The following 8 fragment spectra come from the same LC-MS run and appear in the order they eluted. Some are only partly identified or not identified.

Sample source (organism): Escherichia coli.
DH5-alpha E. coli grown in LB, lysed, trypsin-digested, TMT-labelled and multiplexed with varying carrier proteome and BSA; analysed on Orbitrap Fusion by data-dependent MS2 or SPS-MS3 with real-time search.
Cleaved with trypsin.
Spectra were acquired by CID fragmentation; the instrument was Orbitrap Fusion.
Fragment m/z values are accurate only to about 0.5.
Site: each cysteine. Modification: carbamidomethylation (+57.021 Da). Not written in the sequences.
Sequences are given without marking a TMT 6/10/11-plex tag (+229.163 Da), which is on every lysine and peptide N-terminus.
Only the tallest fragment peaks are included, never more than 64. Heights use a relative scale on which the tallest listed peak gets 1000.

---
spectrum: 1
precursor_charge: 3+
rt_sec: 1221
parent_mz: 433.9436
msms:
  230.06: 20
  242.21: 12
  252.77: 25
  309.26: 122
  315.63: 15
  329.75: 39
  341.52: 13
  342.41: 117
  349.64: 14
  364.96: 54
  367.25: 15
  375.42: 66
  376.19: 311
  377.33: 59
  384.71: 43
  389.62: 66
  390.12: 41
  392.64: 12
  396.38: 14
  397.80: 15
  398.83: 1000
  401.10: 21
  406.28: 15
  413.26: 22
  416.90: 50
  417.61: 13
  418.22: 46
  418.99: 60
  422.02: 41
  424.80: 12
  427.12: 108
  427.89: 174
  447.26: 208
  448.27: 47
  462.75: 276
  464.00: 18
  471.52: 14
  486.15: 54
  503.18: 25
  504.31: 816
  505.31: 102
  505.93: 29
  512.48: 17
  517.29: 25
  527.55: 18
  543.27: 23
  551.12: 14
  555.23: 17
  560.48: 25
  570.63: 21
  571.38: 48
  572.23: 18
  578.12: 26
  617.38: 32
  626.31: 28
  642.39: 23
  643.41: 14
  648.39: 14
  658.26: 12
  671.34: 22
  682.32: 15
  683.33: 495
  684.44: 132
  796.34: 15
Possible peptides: {"ENPLIQK": "55%"}
Peak annotations: 309.26 y3^2 | 342.41 b4^2 | 376.19 y1 | 377.33 y1 isotope | 398.83 b5^2 | 427.89 parent-18^3 | 462.75 b6^2 | 504.31 y2 | 505.31 y2 isotope | 617.38 y3 | 683.33 b4 | 684.44 b4 isotope

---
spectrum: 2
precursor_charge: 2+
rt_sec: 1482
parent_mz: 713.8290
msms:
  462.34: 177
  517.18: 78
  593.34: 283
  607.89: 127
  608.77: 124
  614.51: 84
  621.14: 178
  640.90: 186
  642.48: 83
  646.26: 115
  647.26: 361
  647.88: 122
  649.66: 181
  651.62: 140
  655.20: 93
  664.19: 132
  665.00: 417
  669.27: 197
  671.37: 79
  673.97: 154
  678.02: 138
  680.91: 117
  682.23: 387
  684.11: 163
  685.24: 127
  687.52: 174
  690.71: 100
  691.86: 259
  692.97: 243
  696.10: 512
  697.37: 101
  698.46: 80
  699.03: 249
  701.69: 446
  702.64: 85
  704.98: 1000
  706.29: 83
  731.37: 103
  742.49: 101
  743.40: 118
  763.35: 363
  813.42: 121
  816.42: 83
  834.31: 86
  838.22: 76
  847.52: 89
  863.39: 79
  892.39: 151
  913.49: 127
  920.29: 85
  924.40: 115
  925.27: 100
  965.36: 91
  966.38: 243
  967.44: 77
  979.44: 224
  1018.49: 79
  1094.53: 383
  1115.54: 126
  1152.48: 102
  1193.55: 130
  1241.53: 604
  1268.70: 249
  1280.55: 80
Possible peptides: none found

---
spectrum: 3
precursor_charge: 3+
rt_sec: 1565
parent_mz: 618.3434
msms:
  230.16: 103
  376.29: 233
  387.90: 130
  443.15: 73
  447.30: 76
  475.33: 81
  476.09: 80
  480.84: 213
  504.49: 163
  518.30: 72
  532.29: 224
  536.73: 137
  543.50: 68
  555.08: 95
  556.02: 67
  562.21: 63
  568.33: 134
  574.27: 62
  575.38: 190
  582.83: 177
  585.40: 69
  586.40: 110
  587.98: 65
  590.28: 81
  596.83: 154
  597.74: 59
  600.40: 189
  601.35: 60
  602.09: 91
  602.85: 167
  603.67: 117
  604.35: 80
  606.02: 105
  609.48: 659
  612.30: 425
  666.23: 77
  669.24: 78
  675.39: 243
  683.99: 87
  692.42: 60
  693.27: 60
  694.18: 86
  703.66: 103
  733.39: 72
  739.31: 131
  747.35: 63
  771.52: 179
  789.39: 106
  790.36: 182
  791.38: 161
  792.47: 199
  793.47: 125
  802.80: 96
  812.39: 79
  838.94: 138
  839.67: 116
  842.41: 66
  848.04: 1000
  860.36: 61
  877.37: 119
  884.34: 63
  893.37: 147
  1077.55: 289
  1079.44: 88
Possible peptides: no reliable match

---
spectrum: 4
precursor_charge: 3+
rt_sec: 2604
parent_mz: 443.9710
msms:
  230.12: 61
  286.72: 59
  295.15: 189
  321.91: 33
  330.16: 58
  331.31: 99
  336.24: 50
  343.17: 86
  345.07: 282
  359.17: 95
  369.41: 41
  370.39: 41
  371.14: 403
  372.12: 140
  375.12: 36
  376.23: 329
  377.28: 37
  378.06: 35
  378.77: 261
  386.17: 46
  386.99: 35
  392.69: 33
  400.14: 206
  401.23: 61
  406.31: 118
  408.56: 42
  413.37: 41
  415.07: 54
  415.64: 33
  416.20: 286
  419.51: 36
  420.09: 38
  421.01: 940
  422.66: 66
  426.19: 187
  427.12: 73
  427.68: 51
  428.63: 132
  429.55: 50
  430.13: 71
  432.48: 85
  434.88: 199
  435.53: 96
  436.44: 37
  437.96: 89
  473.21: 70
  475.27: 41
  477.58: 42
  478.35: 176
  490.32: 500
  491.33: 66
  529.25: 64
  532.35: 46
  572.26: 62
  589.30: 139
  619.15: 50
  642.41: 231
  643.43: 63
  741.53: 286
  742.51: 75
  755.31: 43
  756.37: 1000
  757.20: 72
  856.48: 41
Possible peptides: {"SLVIVVNK": "90%"}
Peak annotations: 295.15 y3^2 | 345.07 y4^2 | 359.17 y1-17 | 371.14 b5^2 | 376.23 y1 | 377.28 y1 isotope | 421.01 b6^2 | 437.96 parent-18^3 | 490.32 y2 | 491.33 y2 isotope | 529.25 b3 | 589.30 y3 | 642.41 b4 | 643.43 b4 isotope | 741.53 b5 | 742.51 b5 isotope

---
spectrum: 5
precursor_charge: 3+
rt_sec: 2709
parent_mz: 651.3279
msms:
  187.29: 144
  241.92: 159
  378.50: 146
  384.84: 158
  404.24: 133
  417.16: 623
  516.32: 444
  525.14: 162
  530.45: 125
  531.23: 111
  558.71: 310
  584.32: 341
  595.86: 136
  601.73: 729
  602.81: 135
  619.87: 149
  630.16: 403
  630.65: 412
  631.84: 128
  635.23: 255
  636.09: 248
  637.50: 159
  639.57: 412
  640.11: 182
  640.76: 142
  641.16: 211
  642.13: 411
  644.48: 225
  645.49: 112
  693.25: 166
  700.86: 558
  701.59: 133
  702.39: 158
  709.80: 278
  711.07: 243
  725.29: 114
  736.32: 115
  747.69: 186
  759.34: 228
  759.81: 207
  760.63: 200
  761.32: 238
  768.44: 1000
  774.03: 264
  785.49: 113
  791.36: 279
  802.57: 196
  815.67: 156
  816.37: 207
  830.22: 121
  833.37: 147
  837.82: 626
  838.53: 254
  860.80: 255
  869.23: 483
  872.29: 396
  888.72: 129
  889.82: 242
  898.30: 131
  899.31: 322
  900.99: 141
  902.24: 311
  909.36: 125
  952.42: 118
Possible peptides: no peptide assigned

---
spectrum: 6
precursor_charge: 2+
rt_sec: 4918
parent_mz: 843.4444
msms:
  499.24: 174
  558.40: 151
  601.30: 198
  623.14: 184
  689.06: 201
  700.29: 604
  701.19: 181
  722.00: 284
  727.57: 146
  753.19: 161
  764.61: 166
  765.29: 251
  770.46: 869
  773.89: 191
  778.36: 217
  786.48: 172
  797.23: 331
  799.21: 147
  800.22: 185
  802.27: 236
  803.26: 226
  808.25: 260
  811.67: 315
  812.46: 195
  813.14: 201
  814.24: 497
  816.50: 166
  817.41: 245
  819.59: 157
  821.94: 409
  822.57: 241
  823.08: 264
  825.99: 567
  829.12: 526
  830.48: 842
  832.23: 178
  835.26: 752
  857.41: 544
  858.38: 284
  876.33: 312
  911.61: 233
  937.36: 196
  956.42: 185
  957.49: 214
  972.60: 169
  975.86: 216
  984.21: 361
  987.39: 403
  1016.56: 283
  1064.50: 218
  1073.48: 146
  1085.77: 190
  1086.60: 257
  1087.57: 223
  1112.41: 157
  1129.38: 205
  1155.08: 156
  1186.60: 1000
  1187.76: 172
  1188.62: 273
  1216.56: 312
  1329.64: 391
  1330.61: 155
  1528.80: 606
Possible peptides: unidentified

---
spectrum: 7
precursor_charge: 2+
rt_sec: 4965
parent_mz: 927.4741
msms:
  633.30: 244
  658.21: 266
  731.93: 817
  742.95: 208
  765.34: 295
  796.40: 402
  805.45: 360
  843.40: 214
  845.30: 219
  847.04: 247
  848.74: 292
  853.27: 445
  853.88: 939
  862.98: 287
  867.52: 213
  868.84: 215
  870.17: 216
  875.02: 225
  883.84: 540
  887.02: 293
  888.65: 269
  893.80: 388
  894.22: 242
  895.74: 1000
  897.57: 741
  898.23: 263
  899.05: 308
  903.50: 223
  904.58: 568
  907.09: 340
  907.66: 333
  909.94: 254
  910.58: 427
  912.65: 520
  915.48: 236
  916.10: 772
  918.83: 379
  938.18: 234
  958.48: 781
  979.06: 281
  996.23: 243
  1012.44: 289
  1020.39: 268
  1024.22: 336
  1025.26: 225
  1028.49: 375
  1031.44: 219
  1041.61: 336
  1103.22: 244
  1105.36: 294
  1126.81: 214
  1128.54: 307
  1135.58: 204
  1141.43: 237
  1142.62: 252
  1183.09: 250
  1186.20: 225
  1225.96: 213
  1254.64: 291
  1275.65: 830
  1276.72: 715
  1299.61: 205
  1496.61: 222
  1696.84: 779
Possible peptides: no reliable match

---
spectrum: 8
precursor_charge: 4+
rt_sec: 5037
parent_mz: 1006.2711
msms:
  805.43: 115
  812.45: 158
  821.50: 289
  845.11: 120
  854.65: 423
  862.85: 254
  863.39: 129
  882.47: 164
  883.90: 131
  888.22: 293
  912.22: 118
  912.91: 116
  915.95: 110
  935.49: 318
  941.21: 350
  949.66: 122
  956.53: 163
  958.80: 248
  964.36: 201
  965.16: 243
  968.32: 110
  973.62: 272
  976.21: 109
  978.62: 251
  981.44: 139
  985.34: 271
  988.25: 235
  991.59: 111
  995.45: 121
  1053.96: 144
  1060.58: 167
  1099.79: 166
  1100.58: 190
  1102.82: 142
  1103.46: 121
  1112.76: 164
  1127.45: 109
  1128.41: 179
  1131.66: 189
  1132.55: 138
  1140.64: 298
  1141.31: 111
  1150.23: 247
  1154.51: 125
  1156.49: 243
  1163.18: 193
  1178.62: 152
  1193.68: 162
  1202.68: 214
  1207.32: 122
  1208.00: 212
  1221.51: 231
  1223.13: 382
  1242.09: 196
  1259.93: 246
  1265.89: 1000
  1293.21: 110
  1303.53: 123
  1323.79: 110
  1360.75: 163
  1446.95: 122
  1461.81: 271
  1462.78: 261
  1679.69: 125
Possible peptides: no reliable match